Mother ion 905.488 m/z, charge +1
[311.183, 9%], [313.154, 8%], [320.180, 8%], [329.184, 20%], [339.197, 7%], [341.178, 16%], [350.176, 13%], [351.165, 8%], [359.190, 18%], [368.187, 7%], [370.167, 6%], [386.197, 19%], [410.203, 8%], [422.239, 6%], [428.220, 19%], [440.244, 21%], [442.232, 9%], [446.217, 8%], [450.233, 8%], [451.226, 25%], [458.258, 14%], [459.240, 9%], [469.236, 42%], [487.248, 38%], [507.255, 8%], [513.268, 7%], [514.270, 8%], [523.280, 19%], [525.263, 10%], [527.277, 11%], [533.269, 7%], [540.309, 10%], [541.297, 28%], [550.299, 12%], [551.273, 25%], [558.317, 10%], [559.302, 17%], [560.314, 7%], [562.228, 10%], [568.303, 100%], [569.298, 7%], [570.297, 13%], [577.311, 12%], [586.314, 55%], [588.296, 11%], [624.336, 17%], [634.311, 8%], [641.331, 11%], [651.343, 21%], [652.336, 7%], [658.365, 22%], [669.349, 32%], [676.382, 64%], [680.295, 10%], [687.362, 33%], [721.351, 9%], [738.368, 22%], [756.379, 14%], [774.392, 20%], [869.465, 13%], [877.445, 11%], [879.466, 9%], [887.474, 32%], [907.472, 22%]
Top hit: TQVGTVTSL
Est. probability: 0.99
Also possible: n/a
PTMs: none | Chemical formula: C38H68N10O15 | Calculated monoisotopic mass: 904.4866 Da | Intensity explained: 52% | Bonds covered: 7 of 8 | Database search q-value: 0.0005 | From protein: Acylamino-acid-releasing enzyme (APEH, P13798) | Residues: 393-401 | Observed mass: 904.481 Da | Order not shown by the fragments: T1-Q2
Peaks accounted for: 320.180 = y3; 577.311 = y6; 676.382 = y7; 329.184 = b3; 386.197 = b4; 487.248 = b5; 586.314 = b6; 687.362 = b7; 774.392 = b8; 559.302 = y6-H2O; 658.365 = y7-H2O; 368.187 = b4-H2O; 469.236 = b5-H2O; 568.303 = b6-H2O; 669.349 = b7-H2O; 756.379 = b8-H2O; 558.317 = a6; 887.474 = precursor-H2O; 359.190 = internal GTVT; 560.314 = y6-H2O+i; 569.298 = b6-H2O+i

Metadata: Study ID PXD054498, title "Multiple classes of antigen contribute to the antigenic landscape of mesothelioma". Derived from Homo sapiens. The study maps the HLA class I immunopeptidome of mesothelioma to find candidate vaccine antigens such as cancer-testis antigens, endogenous retrovirus peptides and modified peptides. This deposit holds four pleural effusion cell samples, one per patient with epithelioid mesothelioma, each analysed once; there is no control group. Experimental condition: material: pleural effusion cells; clinical group: epithelioid malignant pleural mesothelioma; extract: HLA class I peptides (W6/32 immunoprecipitation). Digestion enzyme: none used. Spectra were acquired on Bruker Daltonics timsTOF series.